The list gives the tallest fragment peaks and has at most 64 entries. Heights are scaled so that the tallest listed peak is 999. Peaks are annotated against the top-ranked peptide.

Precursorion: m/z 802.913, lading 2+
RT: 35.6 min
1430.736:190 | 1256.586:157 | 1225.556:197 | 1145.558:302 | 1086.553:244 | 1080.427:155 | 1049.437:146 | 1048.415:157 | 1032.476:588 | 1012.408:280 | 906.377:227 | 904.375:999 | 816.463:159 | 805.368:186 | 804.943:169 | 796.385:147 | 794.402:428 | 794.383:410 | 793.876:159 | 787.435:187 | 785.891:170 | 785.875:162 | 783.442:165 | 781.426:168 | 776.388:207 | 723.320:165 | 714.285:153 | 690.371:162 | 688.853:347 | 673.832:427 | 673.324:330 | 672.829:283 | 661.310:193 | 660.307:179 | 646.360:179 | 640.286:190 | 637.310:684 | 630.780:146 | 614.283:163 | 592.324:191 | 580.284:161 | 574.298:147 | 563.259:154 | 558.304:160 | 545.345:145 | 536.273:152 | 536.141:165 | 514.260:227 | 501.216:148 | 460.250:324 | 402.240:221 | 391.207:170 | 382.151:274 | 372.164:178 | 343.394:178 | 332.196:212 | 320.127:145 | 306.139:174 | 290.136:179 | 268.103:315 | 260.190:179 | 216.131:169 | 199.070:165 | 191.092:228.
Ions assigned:
ion	m/z
y5	660.307
y7 +DE	904.375
y8 +K	1032.476
y9 +L	1145.558
y10 2+ +Q	637.310
y11 2+ +A	672.829
b3 +FLA	332.196
b4 +Q	460.250
b7 +LKD	816.463
y10-NH3	1256.586
precursor-NH3 2+	794.402
First choice: FLAQLKDEC[Carbamidomethyl]PEVR
Posterior probability: 0.99
Other contenders: nothing close
Calculated monoisotopic mass: 1603.8028 Da; Matched intensity: 29%; Protein match: Serine/threonine-protein phosphatase 2A 65 kDa regulatory subunit A alpha isoform (PPP2R1A, P30153); Protein positions: 369-381; Organism: Homo sapiens; Termini: one end was not made by the enzyme; Order taken from the database: F1-L2, C9-R13

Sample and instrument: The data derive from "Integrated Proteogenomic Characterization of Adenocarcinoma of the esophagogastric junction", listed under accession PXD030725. The material is from Homo sapiens. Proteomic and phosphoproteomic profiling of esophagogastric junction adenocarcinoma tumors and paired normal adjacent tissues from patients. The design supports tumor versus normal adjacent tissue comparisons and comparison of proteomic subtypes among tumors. Conditions of this sample: material: esophagogastric junction tissue. Protease used: trypsin. Spectrometer: autoflex.